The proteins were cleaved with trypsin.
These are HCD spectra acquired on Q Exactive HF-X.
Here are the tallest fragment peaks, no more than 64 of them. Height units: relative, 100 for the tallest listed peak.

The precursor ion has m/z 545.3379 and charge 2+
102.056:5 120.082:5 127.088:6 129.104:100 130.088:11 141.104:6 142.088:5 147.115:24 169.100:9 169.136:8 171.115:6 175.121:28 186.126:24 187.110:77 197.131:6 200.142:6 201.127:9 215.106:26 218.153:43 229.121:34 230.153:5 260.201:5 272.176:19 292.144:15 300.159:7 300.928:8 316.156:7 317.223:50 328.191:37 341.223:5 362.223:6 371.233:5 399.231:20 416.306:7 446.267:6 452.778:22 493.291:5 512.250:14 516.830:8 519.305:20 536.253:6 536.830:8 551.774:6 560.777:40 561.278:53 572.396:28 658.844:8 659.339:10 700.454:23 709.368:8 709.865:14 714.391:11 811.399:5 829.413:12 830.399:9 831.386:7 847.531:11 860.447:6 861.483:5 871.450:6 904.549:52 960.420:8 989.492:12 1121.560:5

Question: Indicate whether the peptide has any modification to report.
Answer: The answer is no.

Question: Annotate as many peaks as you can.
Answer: {"175.121": "y1", "416.306": "y3", "572.396": "y5", "700.454": "y6", "847.531": "y7", "904.549": "y8", "452.778": "y8++", "516.830": "y9++", "186.126": "b2", "169.100": "b2-NH3", "120.082": "immonium F"}

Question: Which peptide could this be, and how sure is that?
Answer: GKGFQGVIKR [very high, 99%]

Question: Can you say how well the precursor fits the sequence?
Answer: The mass error is +14.5 ppm, as the calculated m/z is 545.3300.

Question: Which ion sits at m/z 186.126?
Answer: That's b2 at m/z 186.126, in other words the first 2 residues (GK), charge 1+.

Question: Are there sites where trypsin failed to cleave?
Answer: 2 left uncut: after K2 and K9.

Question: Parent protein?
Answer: Large ribosomal subunit protein uL3 (rplC, A0A2R7ZTX4, Carnobacterium divergens), residues 116 to 125; the same sequence is also encoded elsewhere (other genes: 1).